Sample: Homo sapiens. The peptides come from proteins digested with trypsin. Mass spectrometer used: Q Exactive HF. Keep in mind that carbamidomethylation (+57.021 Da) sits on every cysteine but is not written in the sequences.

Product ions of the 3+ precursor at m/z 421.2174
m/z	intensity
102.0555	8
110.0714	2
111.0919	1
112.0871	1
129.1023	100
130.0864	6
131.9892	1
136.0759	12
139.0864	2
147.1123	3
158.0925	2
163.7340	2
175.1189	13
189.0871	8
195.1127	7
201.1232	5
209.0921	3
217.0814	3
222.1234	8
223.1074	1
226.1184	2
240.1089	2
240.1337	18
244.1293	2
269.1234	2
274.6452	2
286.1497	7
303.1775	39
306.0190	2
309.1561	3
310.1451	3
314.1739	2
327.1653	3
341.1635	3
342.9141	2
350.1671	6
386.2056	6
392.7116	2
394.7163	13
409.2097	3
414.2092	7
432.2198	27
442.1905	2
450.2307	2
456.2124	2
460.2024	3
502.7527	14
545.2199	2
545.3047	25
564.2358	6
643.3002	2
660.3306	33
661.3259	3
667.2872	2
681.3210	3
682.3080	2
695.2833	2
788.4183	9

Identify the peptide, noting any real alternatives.
EKSEKDLEQR
Probability correct: 99%

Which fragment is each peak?
175.1189 is y1, 303.1775 is y2, 432.2198 is y3, 545.3047 is y4, 660.3306 is y5, 788.4183 is y6, 394.7163 is y6^2, 502.7527 is y8^2, 158.0925 is y1-NH3, 286.1497 is y2-NH3, 414.2092 is y3-H2O, 643.3002 is y5-NH3, 386.2056 is y6-NH3^2, 450.2307 is y7-H2O^2, 240.1337 is b2-H2O, 327.1653 is b3-H2O, 456.2124 is b4-H2O, 350.1671 is b6-H2O^2, 102.0555 is a1, 189.0871 is internal-SE-CO, 217.0814 is internal-SE, 244.1293 is internal-KD, 460.2024 is internal-SEKD, 112.0871 is imm R-NH3

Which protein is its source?
V-type proton ATPase subunit D (ATP6V1D, Q9Y5K8), residues 214 to 223.

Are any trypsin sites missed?
Missed cleavage count: 2; located after K2 and K5.